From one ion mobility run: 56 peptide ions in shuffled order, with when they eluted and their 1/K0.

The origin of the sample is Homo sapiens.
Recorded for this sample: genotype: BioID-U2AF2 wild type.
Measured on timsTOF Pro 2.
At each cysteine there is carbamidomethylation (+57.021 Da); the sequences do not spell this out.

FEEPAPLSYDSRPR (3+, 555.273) RT 54.5 min; 1/K0 = 0.912
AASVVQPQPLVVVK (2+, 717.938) RT 62.9 min; 1/K0 = 1.075
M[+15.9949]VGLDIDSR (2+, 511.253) RT 49.8 min; 1/K0 = 0.874
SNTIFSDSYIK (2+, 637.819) RT 62.2 min; 1/K0 = 0.953
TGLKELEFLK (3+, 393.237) RT 63.1 min; 1/K0 = 0.768
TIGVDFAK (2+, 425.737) RT 52.2 min; 1/K0 = 0.798
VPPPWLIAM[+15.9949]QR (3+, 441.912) RT 69.5 min; 1/K0 = 0.789
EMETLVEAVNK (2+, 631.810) RT 58.7 min; 1/K0 = 0.968
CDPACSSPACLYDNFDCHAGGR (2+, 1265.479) RT 61.1 min; 1/K0 = 1.266
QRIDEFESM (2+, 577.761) RT 55.8 min; 1/K0 = 0.913
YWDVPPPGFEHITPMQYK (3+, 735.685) RT 79.6 min; 1/K0 = 0.927
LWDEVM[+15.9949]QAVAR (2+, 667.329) RT 63.2 min; 1/K0 = 0.972
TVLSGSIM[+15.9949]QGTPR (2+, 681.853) RT 45.8 min; 1/K0 = 0.985
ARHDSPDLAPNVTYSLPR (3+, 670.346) RT 57.3 min; 1/K0 = 0.921
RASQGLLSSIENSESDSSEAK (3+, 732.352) RT 55.5 min; 1/K0 = 0.932
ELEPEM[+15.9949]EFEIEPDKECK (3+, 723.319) RT 60.5 min; 1/K0 = 0.990
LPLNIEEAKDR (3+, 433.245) RT 49.0 min; 1/K0 = 0.808
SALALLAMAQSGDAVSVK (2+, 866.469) RT 84.9 min; 1/K0 = 1.217
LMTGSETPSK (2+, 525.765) RT 31.9 min; 1/K0 = 0.868
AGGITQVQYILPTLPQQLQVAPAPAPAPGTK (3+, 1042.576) RT 95.8 min; 1/K0 = 1.128
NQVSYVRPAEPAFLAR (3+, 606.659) RT 60.5 min; 1/K0 = 0.891
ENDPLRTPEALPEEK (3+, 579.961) RT 54.0 min; 1/K0 = 0.915
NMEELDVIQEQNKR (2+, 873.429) RT 54.2 min; 1/K0 = 1.161
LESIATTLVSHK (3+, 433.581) RT 54.2 min; 1/K0 = 0.794
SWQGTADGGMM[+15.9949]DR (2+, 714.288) RT 37.5 min; 1/K0 = 1.003
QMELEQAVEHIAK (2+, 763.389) RT 63.4 min; 1/K0 = 1.110
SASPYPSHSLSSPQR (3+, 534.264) RT 33.3 min; 1/K0 = 0.821
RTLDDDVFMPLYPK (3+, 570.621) RT 76.1 min; 1/K0 = 0.893
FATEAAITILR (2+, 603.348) RT 72.1 min; 1/K0 = 0.990
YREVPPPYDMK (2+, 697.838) RT 43.4 min; 1/K0 = 1.002
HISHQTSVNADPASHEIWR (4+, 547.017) RT 40.3 min; 1/K0 = 0.912
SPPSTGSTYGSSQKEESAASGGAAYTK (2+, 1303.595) RT 35.5 min; 1/K0 = 1.335
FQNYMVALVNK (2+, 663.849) RT 70.1 min; 1/K0 = 1.005
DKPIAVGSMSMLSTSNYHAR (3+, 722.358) RT 59.2 min; 1/K0 = 1.044
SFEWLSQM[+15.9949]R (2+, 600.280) RT 62.1 min; 1/K0 = 0.931
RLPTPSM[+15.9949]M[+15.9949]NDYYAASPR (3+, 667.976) RT 46.8 min; 1/K0 = 0.942
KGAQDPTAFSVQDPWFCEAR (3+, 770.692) RT 75.1 min; 1/K0 = 0.901
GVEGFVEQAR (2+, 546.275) RT 49.5 min; 1/K0 = 0.902
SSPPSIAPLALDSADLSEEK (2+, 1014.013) RT 78.5 min; 1/K0 = 1.226
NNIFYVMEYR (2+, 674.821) RT 75.9 min; 1/K0 = 0.983
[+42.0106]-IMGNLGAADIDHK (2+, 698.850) RT 40.7 min; 1/K0 = 1.020
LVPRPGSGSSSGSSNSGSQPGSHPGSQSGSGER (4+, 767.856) RT 24.3 min; 1/K0 = 0.925
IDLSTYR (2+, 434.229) RT 42.6 min; 1/K0 = 0.821
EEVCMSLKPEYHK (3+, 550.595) RT 41.8 min; 1/K0 = 0.858
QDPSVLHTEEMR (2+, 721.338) RT 40.9 min; 1/K0 = 1.026
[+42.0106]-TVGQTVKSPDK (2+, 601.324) RT 52.1 min; 1/K0 = 0.967
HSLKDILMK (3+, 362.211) RT 47.7 min; 1/K0 = 0.718
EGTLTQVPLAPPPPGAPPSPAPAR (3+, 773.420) RT 72.0 min; 1/K0 = 0.943
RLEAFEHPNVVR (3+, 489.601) RT 42.1 min; 1/K0 = 0.865
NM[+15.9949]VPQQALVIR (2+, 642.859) RT 54.4 min; 1/K0 = 0.971
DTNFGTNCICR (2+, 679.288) RT 47.1 min; 1/K0 = 0.972
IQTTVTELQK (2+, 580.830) RT 43.1 min; 1/K0 = 0.926
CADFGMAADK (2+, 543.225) RT 40.9 min; 1/K0 = 0.886
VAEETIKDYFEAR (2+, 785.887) RT 60.4 min; 1/K0 = 1.106
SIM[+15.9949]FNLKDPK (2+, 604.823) RT 50.8 min; 1/K0 = 0.989
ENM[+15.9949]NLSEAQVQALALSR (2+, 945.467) RT 67.2 min; 1/K0 = 1.156